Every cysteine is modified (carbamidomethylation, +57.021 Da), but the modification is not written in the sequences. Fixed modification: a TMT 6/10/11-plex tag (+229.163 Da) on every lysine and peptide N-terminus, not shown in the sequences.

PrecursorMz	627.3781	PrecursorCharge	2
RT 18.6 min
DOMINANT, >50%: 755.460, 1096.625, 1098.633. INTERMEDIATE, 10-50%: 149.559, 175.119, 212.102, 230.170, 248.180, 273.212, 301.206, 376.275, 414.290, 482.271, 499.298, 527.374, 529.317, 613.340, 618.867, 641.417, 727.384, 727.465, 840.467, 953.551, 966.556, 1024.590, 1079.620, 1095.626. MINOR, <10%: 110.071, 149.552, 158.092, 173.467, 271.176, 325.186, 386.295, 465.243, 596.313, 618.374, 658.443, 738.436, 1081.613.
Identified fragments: 158.092 -> y1-NH3; 175.119 -> y1; 212.102 -> NP internal; 230.170 -> tag ion; 271.176 -> y2-NH3; 273.212 -> a1; 301.206 -> b1; 325.186 -> PNL internal; 386.295 -> a2; 414.290 -> b2; 482.271 -> y4-NH3; 499.298 -> y4; 527.374 -> b3; 596.313 -> y5-NH3; 613.340 -> y5; 618.374 -> precursor-H2O²⁺; 618.867 -> precursor-NH3²⁺; 641.417 -> b4; 727.384 -> y6; 727.465 -> a5; 738.436 -> b5-NH3; 755.460 -> b5; 840.467 -> y7; 953.551 -> y8; 966.556 -> b7
Proposed sequence: ALLNNPNLR (99%)
Mods: only the fixed ones; Chemical formula: C52[13C]4H97N16[15N]O15; Monoisotopic mass: 1252.7455 Da; Precursor mass error: -3.0 ppm; Bonds covered: 7 of 8; Protein: glucan endo-1,3-beta-D-glucosidase (CTHT_0003990, G0RZS2); Location: 406-414; Protein's organism: Chaetomium thermophilum; Observed mass: 1252.742 Da; Order not shown by the fragments: P6-N7

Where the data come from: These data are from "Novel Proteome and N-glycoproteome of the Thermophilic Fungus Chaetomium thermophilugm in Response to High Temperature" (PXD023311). The biological material was derived from Thermochaetoides thermophila. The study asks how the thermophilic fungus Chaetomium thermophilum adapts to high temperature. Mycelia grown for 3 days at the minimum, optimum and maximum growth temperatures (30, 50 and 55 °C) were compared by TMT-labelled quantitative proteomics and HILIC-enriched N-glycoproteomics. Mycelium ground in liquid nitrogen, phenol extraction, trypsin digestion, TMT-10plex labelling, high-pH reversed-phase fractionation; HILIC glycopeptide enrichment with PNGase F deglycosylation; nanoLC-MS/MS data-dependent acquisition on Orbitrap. Conditions of this sample: strain: CGMCC 3.17990; material: mycelium; medium: CCM medium; time: 3 days growth; temperature: 30, 50 and 55 °C mixed in one TMT set; fraction: 14. Protein cleavage by trypsin. Acquisition details: instrument Q Exactive Plus, fragmentation HCD.